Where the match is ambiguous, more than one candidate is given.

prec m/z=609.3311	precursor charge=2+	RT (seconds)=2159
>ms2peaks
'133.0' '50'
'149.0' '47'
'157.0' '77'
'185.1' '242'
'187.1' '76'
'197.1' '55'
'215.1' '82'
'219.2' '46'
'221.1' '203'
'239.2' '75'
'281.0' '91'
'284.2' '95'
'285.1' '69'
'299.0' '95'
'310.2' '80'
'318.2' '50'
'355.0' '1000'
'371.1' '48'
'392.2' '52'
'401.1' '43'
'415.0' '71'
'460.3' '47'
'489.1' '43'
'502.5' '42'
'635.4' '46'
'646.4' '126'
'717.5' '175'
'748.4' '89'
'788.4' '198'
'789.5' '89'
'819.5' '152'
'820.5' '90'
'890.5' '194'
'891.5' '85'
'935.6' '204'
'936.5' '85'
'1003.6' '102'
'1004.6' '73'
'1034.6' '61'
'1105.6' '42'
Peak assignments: 392.2: y3 +MNK | 635.4: y5 +NE | 318.2: y5^2 | 748.4: y6 +L | 819.5: y7 +A | 890.5: y8 +A | 1003.6: y9 +L | 502.5: y9^2 | 215.1: b2 +LT | 197.1: b2-H2O | 310.2: b3-H2O | 187.1: a2 | 371.1: a4 | 820.5: y7 M+1 | 891.5: y8 M+1 | 1004.6: y9 M+1
Best candidate: LTLAALNEMNK (prob. 99%)
Modifications: none
Elemental formula: C52H92N14O17S
Monoisotopic mass: 1216.6486 Da
Precursor mass error: -0.7 ppm
Protein: Peptidase M42 family protein (Ccel_1761, B8I2W9)
Species: Ruminiclostridium cellulolyticum
Precursor neutral mass: 1216.648 Da
Order taken from the database: L1-T2, N7-E8, M9-K11

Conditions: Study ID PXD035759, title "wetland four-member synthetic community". The sample: organism: Ruminiclostridium cellulolyticum + Desulfovibrio vulgaris + Methanospirillum hungatei + Methanosaeta concilii; strain: H10 + Hildenborough + JF-1 + GP6; material: cells (quad-culture cell pellet); medium: modified VM medium with 10 g/L cellulose. The proteins had been digested by trypsin. Instrument: LTQ Orbitrap Elite, HCD. Expect fragment mass errors of up to 0.5 m/z.